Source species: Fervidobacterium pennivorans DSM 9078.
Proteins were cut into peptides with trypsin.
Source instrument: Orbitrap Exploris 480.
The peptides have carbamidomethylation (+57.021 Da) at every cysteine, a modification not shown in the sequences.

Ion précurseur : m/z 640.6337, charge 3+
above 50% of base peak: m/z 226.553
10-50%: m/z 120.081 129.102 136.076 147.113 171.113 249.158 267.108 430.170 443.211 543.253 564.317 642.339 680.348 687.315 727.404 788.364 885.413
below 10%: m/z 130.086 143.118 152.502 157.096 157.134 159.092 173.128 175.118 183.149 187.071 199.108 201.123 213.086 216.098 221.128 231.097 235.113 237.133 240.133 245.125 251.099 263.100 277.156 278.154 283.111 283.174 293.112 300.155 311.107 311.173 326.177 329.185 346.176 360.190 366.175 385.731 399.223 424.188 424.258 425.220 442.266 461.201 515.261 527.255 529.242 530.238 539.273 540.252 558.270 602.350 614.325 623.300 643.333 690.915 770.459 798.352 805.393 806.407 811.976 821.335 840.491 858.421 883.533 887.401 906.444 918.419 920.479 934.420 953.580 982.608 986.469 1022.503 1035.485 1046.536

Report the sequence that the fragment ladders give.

The precursor at m/z 640.6337, charge 3+, has a neutral mass of 1918.879 Da.

y series, reading in from the C-terminus, initial value water plus a proton (19.018):
y1 147.113: +128.095 = K
y2 278.154: +131.041 = M
y3 425.220: +147.066 = F
y4 540.252: +115.032 = D
y5 687.315: +147.063 = F
y6 788.364: +101.049 = T
y7 885.413: +97.049 = P
y8 986.469: +101.056 = T
Gap between the last y ion and the whole peptide (MH+): 933.42 = an open gap

b series from the N-terminal end, starting value H+ (1.007):
b2 277.156: +276.149 = a mass that would fit L/I + Y
b4 543.253: +266.097 = a mass that would fit E + H
b6 805.393: +262.140 = a mass that would fit V + Y
b7 934.420: +129.027 = E
b8 1035.485: +101.065 = T

Putting the steps together: [276.149 Da][266.097 Da][262.140 Da]ETPTFDFMK. This is not a full sequence.

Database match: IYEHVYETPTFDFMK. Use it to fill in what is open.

276.149 = IY (calculated 276.147)
266.097 = EH (calculated 266.102)
262.140 = VY (calculated 262.132)
The peptide's calculated mass is 1918.881 Da.

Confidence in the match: 99%
Explained peaks: y(1)-H2O (129.102), immonium Y (136.076), immonium F (120.081), y(7) (885.413), y(1) (147.113), y(7)²⁺ (443.211), y(6) (788.364), y(5) (687.315), a(2) (249.158), int. YEH (430.170), b(4) (543.253), int. PTFD (461.201), b(6) (805.393), y(4) (540.252), b(7) (934.420), y(3) (425.220), y(1)-NH3 (130.086), y(2) (278.154), int. YEHV (529.242), b(14)²⁺ (887.401), int. TPT (300.155), b(2) (277.156), b(8) (1035.485), y(8) (986.469), int. PTF (346.176), int. EHV (366.175), a(4) (515.261)